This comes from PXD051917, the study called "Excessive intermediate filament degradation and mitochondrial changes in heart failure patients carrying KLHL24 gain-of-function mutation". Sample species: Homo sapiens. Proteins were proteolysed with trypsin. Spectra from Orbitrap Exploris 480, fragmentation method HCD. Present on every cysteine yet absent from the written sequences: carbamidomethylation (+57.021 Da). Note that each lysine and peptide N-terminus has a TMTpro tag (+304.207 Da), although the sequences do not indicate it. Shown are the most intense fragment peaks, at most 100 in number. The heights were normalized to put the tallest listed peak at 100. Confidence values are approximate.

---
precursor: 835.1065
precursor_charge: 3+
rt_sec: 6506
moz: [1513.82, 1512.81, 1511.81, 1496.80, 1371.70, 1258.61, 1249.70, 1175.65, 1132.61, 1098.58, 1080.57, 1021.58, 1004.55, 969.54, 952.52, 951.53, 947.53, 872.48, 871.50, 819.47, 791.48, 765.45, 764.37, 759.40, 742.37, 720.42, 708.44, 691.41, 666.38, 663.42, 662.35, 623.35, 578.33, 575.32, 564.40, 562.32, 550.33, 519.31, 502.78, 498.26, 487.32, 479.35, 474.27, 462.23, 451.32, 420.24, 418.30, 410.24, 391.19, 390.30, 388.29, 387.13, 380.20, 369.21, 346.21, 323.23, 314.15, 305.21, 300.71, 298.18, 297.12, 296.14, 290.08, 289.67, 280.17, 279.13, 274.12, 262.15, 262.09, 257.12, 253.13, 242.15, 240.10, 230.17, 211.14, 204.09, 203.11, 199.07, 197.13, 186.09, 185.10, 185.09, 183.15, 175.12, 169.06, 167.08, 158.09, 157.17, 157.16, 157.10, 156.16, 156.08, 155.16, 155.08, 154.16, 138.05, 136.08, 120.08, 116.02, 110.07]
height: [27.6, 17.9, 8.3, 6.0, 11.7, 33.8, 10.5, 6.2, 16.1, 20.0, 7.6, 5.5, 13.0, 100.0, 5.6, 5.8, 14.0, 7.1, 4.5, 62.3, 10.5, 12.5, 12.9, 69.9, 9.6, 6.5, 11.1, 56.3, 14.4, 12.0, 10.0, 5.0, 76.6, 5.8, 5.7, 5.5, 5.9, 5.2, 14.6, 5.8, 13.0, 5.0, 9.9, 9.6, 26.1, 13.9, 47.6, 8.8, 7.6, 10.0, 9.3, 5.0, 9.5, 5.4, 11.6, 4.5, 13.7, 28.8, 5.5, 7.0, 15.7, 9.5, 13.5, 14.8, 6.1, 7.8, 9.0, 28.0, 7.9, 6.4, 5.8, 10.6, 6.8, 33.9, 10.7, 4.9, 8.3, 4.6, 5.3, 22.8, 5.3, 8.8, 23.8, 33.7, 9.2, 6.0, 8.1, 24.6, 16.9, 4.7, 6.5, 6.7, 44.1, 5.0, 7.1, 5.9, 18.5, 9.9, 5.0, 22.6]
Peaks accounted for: 175.12 is y1 +R, 262.15 is y2 +S, 391.19 is y3 +E, 462.23 is y4 +A, 575.32 is y5 +L, 662.35 is y6 +S, 759.40 is y7 +P, 380.20 is y7++, 872.48 is y8 +L, 969.54 is y9 +P, 1098.58 is y10 +E, 1258.61 is y11 +C, 1371.70 is y12 +L, 418.30 is b1 +L, 578.33 is b2 +C, 691.41 is b3 +L, 819.47 is b4 +Q, 947.53 is b5 +Q, 1004.55 is b6 +G, 1132.61 is b7 +Q, 158.09 is y1-NH3, 742.37 is y7-NH3, 951.53 is y9-H2O, 952.52 is y9-NH3, 1080.57 is y10-H2O, 390.30 is a1, 550.33 is a2, 663.42 is a3, 791.48 is a4, 157.10 is PS-CO internal, 167.08 is PS-H2O internal, 183.15 is PL-CO internal, 185.09 is PS internal, 186.09 is QG internal, 211.14 is PL internal, 242.15 is LQ internal, 257.12 is QQ internal, 262.09 is CE-CO internal, 274.12 is CL internal, 280.17 is LPS-H2O internal, 290.08 is CE internal, 298.18 is LPS internal, 314.15 is QQG internal, 369.21 is PSLA internal, 387.13 is CEP internal, 498.26 is PSLAE internal, 305.21 is whole tag
Suggested sequence: LCLQQGQLCEPLPSLAESR - very high, 99%
Modifications: only the fixed ones
Monoisotopic mass: 2502.2895 Da
Precursor error: +3.3 ppm
Share of listed intensity explained: 60%
Bonds covered: 18 of 18
Protein match: Nicotinate phosphoribosyltransferase (NAPRT, Q6XQN6)
Protein positions: 476-494
Organism: Homo sapiens
Order taken from the database: none